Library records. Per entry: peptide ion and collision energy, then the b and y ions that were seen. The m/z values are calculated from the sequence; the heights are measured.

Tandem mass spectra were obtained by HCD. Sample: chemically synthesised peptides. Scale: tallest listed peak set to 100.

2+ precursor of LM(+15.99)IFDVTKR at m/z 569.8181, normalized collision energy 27
175.119 9 y1
252.169 1 y4++
261.127 73 b2
303.214 2 y2
374.211 16 b3
383.216 2 y6++
404.262 8 y3
439.758 12 y7++
503.330 15 y4
513.276 43 y8++
521.279 3 b4
618.357 24 y5
636.306 4 b5
735.375 2 b6
765.425 63 y6
836.422 1 b7
878.509 100 y7
1025.545 3 y8

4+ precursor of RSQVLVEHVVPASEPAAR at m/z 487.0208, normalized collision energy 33
175.119 12 y1
207.627 36 y4++
246.156 7 y2
317.193 24 y3
342.214 1 b6++
372.199 3 b3
399.709 1 y8++
406.735 1 b7++
414.246 100 y4
471.267 5 b4
475.264 96 b8++
524.799 71 b9++
525.295 38 y15+++
543.289 4 y5
574.333 48 b10++
584.352 4 b5
622.859 2 b11++
630.321 8 y6
658.378 4 b12++
683.420 5 b6
701.358 1 y7
701.894 1 b13++
798.410 1 y8
812.462 24 b7
949.521 7 b8
1048.590 5 b9
1147.658 11 b10

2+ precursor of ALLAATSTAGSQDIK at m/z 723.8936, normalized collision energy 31
147.113 34 y1
185.128 100 b2
260.197 16 y2
298.213 76 b3
369.250 33 b4
375.224 9 y3
440.287 13 b5
503.282 9 y4
590.314 16 y5
647.336 41 y6
718.373 48 y7
819.421 34 y8
906.453 66 y9
1007.500 89 y10
1078.537 75 y11
1149.575 54 y12
1262.659 9 y13

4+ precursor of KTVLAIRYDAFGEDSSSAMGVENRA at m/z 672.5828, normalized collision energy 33
230.150 2 b2
246.156 4 y2
360.199 17 y3
388.690 5 y7++
442.302 2 b4
489.242 36 y4
513.340 2 b5
530.811 2 b9++
556.286 7 b15+++
566.330 8 b10++
588.310 16 y5
639.864 19 b11++
645.331 100 y6
668.375 8 b12++
732.896 19 b13++
776.372 42 y7
790.409 39 b14++
833.925 11 b15++
847.409 14 y8
877.441 5 b16++
920.957 6 b17++
934.441 5 y9
956.476 9 b18++

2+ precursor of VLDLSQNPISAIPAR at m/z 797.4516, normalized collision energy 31
175.119 8 y1
213.160 11 b2
246.156 1 y2
328.187 46 b3
343.209 74 y3
412.753 1 y8++
441.271 4 b4
456.293 14 y4
527.330 10 y5
528.303 4 b5
614.362 21 y6
656.361 3 b6
727.446 6 y7
770.404 7 b7
824.499 100 y8
867.457 1 b8
938.542 40 y9
980.541 1 b9
1066.600 22 y10
1138.610 1 b11
1153.632 40 y11
1266.716 6 y12
1381.743 13 y13